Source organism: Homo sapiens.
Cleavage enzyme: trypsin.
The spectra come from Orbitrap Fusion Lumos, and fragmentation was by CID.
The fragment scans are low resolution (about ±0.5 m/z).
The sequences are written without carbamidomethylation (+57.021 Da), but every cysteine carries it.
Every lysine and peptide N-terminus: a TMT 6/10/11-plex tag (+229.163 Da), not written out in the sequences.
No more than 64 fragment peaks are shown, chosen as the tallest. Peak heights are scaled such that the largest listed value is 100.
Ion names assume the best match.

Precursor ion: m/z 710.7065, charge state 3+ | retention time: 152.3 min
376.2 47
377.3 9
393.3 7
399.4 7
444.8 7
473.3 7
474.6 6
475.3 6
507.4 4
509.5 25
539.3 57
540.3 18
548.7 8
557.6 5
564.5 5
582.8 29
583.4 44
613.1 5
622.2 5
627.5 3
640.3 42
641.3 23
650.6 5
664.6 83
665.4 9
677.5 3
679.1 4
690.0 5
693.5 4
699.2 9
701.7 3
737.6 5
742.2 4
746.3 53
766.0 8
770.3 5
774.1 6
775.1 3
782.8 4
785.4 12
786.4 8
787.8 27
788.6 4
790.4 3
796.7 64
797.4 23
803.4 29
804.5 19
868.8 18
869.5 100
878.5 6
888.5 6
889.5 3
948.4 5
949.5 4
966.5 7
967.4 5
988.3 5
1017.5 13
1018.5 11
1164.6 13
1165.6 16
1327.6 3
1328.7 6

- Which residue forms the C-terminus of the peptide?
  K (lysine).

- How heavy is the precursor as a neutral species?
  2129.098 Da = 3 × (m/z − 1.00728).

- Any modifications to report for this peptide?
  Negative.

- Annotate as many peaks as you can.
  y1 +K at 376.2, y2 +Y at 539.3, y3 +T at 640.3, y4 +Y at 803.4, y5 +Y at 966.5, b6 at 888.5, b6++ at 444.8, b7 +E at 1017.5, b7++ at 509.5, b8 +F at 1164.6, b8++ at 582.8, b9 +Y at 1327.6, b9++ at 664.6, b10++ +Y at 746.3, b11++ +T at 796.7, y4-H2O at 785.4, y5-H2O at 948.4, b12-H2O++ at 868.8, a3 at 473.3, y1 isotope at 377.3, y2 isotope at 540.3, y3 isotope at 641.3, y4 isotope at 804.5, b6 isotope at 889.5, y5 isotope at 967.4, b7 isotope at 1018.5

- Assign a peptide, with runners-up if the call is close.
  TVAQCVEFYYTYK (confidence 99%)

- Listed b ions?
  b6, b7, b8, b9, b10 and b11.